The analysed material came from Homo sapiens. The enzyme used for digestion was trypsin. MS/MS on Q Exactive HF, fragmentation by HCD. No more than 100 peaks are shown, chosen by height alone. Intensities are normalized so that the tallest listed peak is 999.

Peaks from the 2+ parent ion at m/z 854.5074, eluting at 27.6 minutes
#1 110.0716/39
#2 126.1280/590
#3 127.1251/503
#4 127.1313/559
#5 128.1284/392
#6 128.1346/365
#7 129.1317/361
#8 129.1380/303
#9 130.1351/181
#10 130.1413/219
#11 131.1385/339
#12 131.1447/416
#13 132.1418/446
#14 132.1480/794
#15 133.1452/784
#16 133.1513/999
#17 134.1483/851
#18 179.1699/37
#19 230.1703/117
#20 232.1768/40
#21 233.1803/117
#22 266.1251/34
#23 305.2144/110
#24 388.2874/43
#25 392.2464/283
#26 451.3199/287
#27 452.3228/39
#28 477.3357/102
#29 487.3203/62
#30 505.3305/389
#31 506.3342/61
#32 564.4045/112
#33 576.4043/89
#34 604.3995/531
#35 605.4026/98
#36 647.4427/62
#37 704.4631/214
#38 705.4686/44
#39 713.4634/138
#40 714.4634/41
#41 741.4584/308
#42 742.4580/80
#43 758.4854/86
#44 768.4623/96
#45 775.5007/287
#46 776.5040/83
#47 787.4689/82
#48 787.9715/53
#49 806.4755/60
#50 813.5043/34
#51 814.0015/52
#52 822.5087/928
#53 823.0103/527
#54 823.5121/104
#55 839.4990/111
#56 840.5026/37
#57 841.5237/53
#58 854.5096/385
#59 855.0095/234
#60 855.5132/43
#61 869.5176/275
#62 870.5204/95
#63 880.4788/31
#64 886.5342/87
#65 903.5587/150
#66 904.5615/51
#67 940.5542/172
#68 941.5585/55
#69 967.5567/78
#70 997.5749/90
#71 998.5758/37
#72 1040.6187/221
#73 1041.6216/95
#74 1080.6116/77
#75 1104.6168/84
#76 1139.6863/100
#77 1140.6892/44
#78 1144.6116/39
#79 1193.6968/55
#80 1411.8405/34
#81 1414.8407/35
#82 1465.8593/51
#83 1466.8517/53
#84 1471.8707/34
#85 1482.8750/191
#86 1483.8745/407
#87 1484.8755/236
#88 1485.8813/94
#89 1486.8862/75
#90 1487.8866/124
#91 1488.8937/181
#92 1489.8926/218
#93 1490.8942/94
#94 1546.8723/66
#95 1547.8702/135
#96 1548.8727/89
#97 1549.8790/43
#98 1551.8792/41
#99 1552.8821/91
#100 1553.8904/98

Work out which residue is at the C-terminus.
Lysine, written K.

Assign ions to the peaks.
{"451.3199": "y1 +K[TMTpro]", "564.4045": "y2 +L", "768.4623": "y4 +GM[Oxidation]", "839.4990": "y5 +A", "967.5567": "y6 +Q", "1104.6168": "y7 +H", "392.2464": "b1 +[TMTpro]-S", "505.3305": "b2 +I", "604.3995": "b3 +V", "741.4584": "b4 +H", "869.5176": "b5 +Q", "940.5542": "b6 +A", "997.5749": "b7 +G", "1144.6116": "b8 +M[Oxidation]", "647.4427": "y3-CH4SO", "704.4631": "y4-CH4SO", "775.5007": "y5-CH4SO", "903.5587": "y6-CH4SO", "1040.6187": "y7-CH4SO", "1139.6863": "y8-CH4SO", "487.3203": "b2-H2O", "1080.6116": "b8-CH4SO", "1193.6968": "b9-CH4SO", "477.3357": "a2", "576.4043": "a3", "713.4634": "a4", "841.5237": "a5", "822.5087": "prec-CH4SO++", "854.5096": "prec++", "110.0716": "imm. H", "305.2144": "tag ion", "126.1280": "tag reporter", "127.1251": "tag reporter", "127.1313": "tag reporter", "128.1284": "tag reporter", "128.1346": "tag reporter", "129.1317": "tag reporter", "129.1380": "tag reporter", "130.1351": "tag reporter", "130.1413": "tag reporter", "131.1385": "tag reporter", "131.1447": "tag reporter", "132.1418": "tag reporter", "132.1480": "tag reporter", "133.1452": "tag reporter", "133.1513": "tag reporter", "134.1483": "tag reporter", "452.3228": "y1 isotope", "506.3342": "b2 isotope", "605.4026": "b3 isotope", "705.4686": "y4-CH4SO isotope", "714.4634": "a4 isotope", "742.4580": "b4 isotope", "776.5040": "y5-CH4SO isotope", "823.0103": "prec-CH4SO++ isotope", "823.5121": "prec-CH4SO++ 2nd isotope", "840.5026": "y5 isotope", "855.0095": "prec++ isotope", "855.5132": "prec++ 2nd isotope", "870.5204": "b5 isotope", "904.5615": "y6-CH4SO isotope", "941.5585": "b6 isotope", "998.5758": "b7 isotope", "1041.6216": "y7-CH4SO isotope", "1140.6892": "y8-CH4SO isotope"}

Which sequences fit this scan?
[TMTpro]-SIVHQAGM[Oxidation]LK[TMTpro], 99%

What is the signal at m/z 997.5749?
Ion: b7. m/z: 997.5749. Corresponds to the first 7 residues (SIVHQAG), charge 1+.

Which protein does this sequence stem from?
Actin-related protein 2/3 complex subunit 2 (ARPC2, O15144), residues 108 to 117.